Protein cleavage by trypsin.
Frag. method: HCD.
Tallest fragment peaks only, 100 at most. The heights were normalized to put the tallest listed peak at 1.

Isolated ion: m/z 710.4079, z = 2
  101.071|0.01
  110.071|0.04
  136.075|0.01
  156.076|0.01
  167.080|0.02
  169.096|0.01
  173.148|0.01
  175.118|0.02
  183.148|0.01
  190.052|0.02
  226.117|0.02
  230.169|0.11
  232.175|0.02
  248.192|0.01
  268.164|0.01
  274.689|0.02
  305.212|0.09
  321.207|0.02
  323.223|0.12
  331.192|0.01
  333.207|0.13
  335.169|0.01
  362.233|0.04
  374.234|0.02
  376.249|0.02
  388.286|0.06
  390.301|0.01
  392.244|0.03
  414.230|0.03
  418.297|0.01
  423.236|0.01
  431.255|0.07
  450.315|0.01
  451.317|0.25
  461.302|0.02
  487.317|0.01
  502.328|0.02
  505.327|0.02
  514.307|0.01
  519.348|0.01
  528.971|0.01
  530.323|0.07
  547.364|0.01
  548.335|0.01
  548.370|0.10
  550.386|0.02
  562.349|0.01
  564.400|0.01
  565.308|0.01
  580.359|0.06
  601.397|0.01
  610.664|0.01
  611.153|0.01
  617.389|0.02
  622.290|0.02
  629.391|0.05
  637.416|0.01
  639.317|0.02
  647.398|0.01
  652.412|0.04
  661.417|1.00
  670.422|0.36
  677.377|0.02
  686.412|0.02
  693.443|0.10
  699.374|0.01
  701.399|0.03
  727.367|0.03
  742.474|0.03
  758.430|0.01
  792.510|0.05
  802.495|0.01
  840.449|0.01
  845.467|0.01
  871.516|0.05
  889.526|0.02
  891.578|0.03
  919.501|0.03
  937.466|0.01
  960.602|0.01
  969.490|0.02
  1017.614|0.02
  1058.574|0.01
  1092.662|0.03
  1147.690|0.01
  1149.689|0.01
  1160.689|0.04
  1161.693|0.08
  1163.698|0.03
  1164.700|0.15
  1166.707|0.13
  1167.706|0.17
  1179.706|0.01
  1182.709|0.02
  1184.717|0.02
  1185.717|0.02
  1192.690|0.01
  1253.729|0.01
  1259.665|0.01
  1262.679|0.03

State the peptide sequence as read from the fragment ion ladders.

The precursor is at m/z 710.4079, its charge is 2+, and its neutral mass is 1418.801 Da.

y ions: C-terminus first, starting mass water plus a proton (19.018):
y1 451.317: +432.299 = K(+304.21)
y2 580.359: +129.042 = E
y3 693.443: +113.084 = L/I
y4 792.510: +99.067 = V
y5 891.578: +99.068 = V
y6 1058.574: +166.996 = S(+79.97)
Last y -> MH+ (whole peptide): 361.23 = G with the terminal +304.21

b ions, from the N-terminus, starting at a proton (1.007):
b1 362.233: +361.226 = G with the terminal +304.21
b? 727.367: +365.134 = a stretch of undetermined residues
b? 840.449: +113.082 = L/I
b? 969.490: +129.041 = E
Subtract the last b ion from the whole peptide (MH+, less water): 432.31 = K(+304.21)

[+304.2071]-GS[+79.9663]VVLEK[+304.2071] is the matched peptide, and its calculated mass is 1418.803 Da. The mass differences alone cannot distinguish L from I.

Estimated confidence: almost certain
Peak assignments: 305.212 [whole tag]; 362.233 [b1]; 431.255 [b2-H3PO4]; 451.317 [y1]; 530.323 [b3-H3PO4]; 562.349 [y2-H2O]; 580.359 [y2]; 629.391 [b4-H3PO4]; 661.417 [parent-H3PO4 2+]; 693.443 [y3]; 699.374 [a4]; 701.399 [parent-H2O 2+]; 727.367 [b4]; 742.474 [b5-H3PO4]; 792.510 [y4]; 840.449 [b5]; 871.516 [b6-H3PO4]; 891.578 [y5]; 960.602 [y6-H3PO4]; 969.490 [b6]; 1058.574 [y6]